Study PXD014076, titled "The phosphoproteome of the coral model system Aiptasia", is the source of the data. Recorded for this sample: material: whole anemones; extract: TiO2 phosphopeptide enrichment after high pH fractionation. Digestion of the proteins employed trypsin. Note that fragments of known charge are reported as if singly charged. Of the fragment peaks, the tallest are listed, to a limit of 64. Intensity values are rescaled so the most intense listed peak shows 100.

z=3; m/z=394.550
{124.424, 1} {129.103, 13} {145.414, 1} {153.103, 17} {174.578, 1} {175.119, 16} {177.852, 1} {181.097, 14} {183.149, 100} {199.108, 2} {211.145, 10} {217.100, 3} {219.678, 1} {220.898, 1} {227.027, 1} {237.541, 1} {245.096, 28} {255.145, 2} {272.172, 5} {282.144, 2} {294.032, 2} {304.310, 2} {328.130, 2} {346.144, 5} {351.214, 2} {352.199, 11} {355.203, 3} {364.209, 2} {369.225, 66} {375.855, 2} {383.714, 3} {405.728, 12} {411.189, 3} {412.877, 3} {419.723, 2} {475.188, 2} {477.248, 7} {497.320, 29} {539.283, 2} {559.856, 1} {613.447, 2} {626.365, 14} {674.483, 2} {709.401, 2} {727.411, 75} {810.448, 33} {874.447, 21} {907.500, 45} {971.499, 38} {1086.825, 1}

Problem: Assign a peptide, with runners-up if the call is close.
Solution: PIPM[Oxidation]TEKPPR
Chance of being right: 0.95
Other possibilities: none found

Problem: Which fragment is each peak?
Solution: 175.119: y1; 272.172: y2; 369.225: y3; 497.320: y4; 626.365: y5; 727.411: y6; 364.209: y6++; 874.447: y7; 971.499: y8; 211.145: b2; 255.145: y2-NH3; 351.214: y3-H2O; 352.199: y3-NH3; 709.401: y6-H2O; 355.203: y6-H2O++; 810.448: y7-CH4SO; 907.500: y8-CH4SO; 477.248: y8-H2O++; 183.149: a2; 217.100: internal PM[Oxidation]-CO; 245.096: internal PM[Oxidation]; 328.130: internal PM[Oxidation]T-H2O; 346.144: internal PM[Oxidation]T; 475.188: internal PM[Oxidation]TE

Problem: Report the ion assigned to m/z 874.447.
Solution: The peak at m/z 874.447 is the ion y7, which here means the last 7 residues (MTEKPPR), charge 1+.

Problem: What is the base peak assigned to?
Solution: Ion: a2. m/z: 183.149. Corresponds to the first 2 residues (PI), charge 1+, minus CO.